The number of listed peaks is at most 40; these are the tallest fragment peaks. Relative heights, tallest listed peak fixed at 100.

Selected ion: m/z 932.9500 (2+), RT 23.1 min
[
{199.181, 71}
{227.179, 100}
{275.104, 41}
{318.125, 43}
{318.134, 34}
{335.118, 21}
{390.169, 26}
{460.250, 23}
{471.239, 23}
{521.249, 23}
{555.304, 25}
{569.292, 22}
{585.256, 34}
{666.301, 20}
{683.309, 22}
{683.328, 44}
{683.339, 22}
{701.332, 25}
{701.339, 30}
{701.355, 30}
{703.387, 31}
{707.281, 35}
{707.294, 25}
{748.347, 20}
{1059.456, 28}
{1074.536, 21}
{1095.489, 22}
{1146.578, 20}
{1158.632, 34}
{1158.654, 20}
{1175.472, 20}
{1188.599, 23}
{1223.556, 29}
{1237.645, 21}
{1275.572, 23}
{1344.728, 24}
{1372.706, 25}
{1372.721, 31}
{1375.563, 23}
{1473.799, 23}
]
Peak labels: y9 at 1095.489, y10 at 1223.556, b2 at 227.179, b10 at 1188.599, b12 at 1372.721, a2 at 199.181, a12 at 1344.728
Potential peptides:
#1 IIVSNDQFRDLAEESE - 0.90
Precursor mass error: +0.2 ppm
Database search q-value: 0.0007
Source protein: Protein KHNYN (KHNYN, O15037)
Organism: Homo sapiens
Neutral mass: 1863.885 Da
Stretches of unproven order: V3-D6, F8-D10, L11-A12, E13-E16

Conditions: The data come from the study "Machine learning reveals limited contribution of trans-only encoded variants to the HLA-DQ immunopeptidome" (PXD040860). Material from Homo sapiens was analysed. Proteolytic digestion was not part of the sample preparation. Recorded on TripleTOF 5600.